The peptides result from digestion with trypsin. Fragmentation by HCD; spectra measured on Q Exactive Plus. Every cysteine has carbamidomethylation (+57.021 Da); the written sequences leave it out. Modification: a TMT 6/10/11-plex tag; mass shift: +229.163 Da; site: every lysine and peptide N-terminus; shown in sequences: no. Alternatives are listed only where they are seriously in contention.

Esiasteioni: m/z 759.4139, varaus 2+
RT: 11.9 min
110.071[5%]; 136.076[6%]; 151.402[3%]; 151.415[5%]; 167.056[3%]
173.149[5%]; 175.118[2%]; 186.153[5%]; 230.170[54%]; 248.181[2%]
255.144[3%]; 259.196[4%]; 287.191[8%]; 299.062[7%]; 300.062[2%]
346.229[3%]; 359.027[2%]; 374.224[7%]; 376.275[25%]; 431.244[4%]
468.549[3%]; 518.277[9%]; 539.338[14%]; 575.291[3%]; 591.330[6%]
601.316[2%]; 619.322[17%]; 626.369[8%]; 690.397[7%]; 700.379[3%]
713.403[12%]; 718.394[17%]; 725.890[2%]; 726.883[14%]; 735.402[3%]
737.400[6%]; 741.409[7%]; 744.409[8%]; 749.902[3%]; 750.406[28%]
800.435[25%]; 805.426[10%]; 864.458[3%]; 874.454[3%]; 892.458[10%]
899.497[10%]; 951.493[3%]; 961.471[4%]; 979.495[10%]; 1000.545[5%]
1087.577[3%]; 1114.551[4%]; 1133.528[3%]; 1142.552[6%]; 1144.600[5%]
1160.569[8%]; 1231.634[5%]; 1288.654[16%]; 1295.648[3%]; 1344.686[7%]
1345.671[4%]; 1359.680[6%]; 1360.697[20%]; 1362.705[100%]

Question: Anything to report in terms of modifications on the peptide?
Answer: No.

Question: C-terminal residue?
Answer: Lysine [K].

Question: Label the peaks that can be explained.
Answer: y1 376.28, y2 539.34, y3 626.37, y4 713.40, y5 800.44, y6 899.50, y7 1000.55, y8 1087.58, y9 1144.60, y10 1231.63, b1 287.19, b2 374.22, b3 431.24, b4 518.28, b5 619.32, b6 718.39, b7 805.43, b8 892.46, b9 979.50, b10 1142.55, b5-H2O 601.32, b6-H2O 700.38, b8-H2O 874.45, b9-H2O 961.47, a1 259.20, a2 346.23, a5 591.33, a6 690.40, a8 864.46, a9 951.49, a10 1114.55, prec-H2O++ 750.41, Y immonium 136.08, intact tag 230.17

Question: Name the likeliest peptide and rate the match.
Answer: GSGSTVSSSYK (almost certain)

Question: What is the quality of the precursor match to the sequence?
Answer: Compared with the calculated m/z (759.4142), the error amounts to -0.4 ppm.

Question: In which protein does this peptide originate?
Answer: Neurofilament medium polypeptide (NEFM, P16053), residues 43 to 53.

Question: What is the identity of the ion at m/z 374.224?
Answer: m/z 374.224 corresponds to b2, i.e. the first 2 residues (GS), charge 1+.